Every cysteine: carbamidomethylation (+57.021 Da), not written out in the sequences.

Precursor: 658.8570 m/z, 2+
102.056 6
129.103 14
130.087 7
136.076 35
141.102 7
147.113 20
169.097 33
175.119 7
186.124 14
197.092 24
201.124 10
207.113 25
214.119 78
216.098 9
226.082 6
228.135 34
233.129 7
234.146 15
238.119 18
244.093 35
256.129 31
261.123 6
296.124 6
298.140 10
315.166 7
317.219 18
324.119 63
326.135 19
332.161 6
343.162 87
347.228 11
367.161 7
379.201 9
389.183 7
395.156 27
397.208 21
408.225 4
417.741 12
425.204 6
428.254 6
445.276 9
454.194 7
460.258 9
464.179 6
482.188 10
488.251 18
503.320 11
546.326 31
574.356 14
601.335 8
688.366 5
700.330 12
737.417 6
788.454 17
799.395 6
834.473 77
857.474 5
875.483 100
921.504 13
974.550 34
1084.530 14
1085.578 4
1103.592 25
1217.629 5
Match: VNEVSEITQGLK
Confidence: 99%
Modifications: none
Share of listed intensity explained: 48%
Source protein: Replicative DNA helicase (Pden_4469, A1BAI9)
Protein positions: 366-377
Order not fixed by the main ion series: E6-I7, G10-L11
Annotation:
imm E	102.056
y1-H2O+	129.103
y1-NH3+	130.087
y1+	147.113
a2+	186.124
b2-NH3+	197.092
b2+	214.119
internal NE-CO	216.098
internal NE-H2O	226.082
internal NE	244.093
a3+	315.166
y3+	317.219
b3-NH3+	326.135
b3+	343.162
b4-NH3+	425.204
y4-NH3+	428.254
y4+	445.276
y5+	546.326
y7+	788.454
y8-H2O+	857.474
y8+	875.483
y9+	974.550
y10-H2O+	1085.578
y10+	1103.592
y11+	1217.629

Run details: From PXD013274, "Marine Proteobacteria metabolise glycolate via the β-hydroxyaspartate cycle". Material from Paracoccus denitrificans PD1222 was analysed. Sample details: strain: PD1222; material: cells; time: mid-exponential phase; extract: SDS lysate, tryptic peptides (SP3). Enzyme used for proteolysis: trypsin. Spectra were acquired on Q Exactive.